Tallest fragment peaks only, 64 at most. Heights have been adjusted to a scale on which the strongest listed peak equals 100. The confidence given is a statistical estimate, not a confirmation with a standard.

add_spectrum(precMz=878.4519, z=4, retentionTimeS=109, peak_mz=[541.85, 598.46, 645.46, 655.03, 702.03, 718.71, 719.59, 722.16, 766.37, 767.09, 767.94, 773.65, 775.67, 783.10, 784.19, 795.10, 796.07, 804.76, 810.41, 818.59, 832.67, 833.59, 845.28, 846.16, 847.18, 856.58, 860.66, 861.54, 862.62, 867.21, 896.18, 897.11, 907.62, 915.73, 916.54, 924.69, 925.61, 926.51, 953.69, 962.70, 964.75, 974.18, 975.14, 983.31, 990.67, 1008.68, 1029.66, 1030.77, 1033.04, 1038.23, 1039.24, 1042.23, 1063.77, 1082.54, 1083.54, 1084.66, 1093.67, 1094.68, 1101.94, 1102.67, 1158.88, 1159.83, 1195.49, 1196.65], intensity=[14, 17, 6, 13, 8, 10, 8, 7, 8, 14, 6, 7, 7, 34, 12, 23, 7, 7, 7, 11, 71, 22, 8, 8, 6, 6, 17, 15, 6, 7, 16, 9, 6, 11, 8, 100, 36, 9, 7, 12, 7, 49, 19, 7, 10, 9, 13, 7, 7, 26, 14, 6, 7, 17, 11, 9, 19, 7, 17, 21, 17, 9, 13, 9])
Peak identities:
645.46: y11(2+)
702.03: y12(2+)
795.10: y14(2+)
896.18: y16(2+)
924.69: y17(2+)
974.18: y18(2+)
1038.23: y19(2+)
1101.94: y20(2+)
1158.88: y21(2+)
1082.54: b10
541.85: b10(2+)
1195.49: b11
598.46: b11(2+)
655.03: b12(2+)
783.10: b14(2+)
832.67: b15(2+)
990.67: b19(2+)
1083.54: b10+i
1196.65: b11+i
ID: ALDHQDVFGVLLQQVGTTGEIHDYSALITELK (confidence 90%)
Mods: none; Elemental formula: C157H248N40O51; Calculated mass: 3509.8042 Da; Error: -7.3 ppm; Matched intensity: 50%; Cleavages seen: 11 of 31; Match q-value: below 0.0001; Stretches of unproven order: A1-V10, H22-K32

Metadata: The study profiles the proteome of Salmonella enterica serovar Typhimurium cells infected with the giant phage SPN3US. It compares them with an uninfected culture at 20 minutes post infection. Each sample's gel lane was cut into six slices that were analysed separately. The digest was prepared with trypsin. MS/MS acquired on LTQ Orbitrap Velos. Fragments were measured at unit resolution, so match them within 0.5 m/z.